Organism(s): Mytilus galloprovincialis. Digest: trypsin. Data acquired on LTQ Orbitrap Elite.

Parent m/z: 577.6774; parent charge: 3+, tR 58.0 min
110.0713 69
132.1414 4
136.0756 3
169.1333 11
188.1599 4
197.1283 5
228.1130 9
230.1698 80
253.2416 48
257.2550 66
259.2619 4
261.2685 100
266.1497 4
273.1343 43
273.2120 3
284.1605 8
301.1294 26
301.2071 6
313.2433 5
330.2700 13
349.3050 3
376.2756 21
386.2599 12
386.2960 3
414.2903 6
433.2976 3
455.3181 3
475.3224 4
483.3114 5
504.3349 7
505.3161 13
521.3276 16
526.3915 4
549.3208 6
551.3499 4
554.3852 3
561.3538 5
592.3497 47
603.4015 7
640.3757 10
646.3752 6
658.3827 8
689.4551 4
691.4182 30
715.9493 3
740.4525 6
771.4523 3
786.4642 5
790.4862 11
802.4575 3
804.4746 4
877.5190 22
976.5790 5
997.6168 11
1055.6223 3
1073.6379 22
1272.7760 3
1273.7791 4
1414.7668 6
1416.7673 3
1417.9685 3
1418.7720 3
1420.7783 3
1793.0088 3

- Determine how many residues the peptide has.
  11 amino acid residues.

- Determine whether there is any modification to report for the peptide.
  Yes: a TMT 6/10/11-plex tag on K3 and a TMT 6/10/11-plex tag on K11.

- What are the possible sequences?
  HYK[TMT6plex]PVSVVSEK[TMT6plex]
ID confidence: 0.99

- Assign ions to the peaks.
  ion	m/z
imm. H	110.0713
imm. Y	136.0756
intact tag	230.1698
int PVS-H2O	266.1497
a2	273.1343
int PVS	284.1605
b2	301.1294
y1	376.2756
y2	505.3161
int K[TMT6plex]PV	554.3852
y3	592.3497
b3-H2O	640.3757
b3	658.3827
y4	691.4182
y9^2	715.9493
y5	790.4862
y6	877.5190
y7	976.5790
y8-H2O	1055.6223
y8	1073.6379